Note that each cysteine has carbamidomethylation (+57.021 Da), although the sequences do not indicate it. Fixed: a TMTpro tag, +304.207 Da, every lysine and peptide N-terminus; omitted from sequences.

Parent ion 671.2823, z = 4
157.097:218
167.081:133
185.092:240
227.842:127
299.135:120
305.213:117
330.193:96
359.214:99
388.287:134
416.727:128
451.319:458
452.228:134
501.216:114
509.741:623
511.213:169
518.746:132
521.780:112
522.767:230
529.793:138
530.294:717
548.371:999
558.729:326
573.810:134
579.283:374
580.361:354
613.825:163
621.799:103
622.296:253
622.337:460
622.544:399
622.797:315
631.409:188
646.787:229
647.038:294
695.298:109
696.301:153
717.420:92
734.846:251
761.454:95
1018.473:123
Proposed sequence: RES(+79.97)EDDPES(+79.97)EPDDHEK - very high, 99%
Modifications: phosphorylation on S3 and phosphorylation on S9 | Precursor error: -1.0 ppm | Intensity explained: 39% | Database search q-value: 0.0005 | Organism: Homo sapiens | Precursor neutral mass: 2681.100 Da | Residues the ladder does not order: R1-D5, P7-E10, P11-D12
Matched peaks: 451.319 [y1]; 580.361 [y2]; 717.420 [y3]; 359.214 [y3++]; 416.727 [y4++]; 522.767 [y6++]; 501.216 [b5++]; 558.729 [b6++]; 621.799 [y8-H3PO4++]; 734.846 [y10-H3PO4++]; 330.193 [b3-H3PO4++]; 452.228 [b5-H3PO4++]; 1018.473 [b6-H3PO4]; 509.741 [b6-H3PO4++]; 646.787 [precursor-H3PO4++++]; 305.213 [whole tag]; 647.038 [precursor-H3PO4++++ M+1]

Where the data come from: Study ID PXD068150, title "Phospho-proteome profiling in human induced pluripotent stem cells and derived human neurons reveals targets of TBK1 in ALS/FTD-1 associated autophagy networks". Species: Homo sapiens. Sample conditions: method: TMTpro 18-plex, Orbitrap HCD MS2. The sample was digested using trypsin. These are HCD spectra.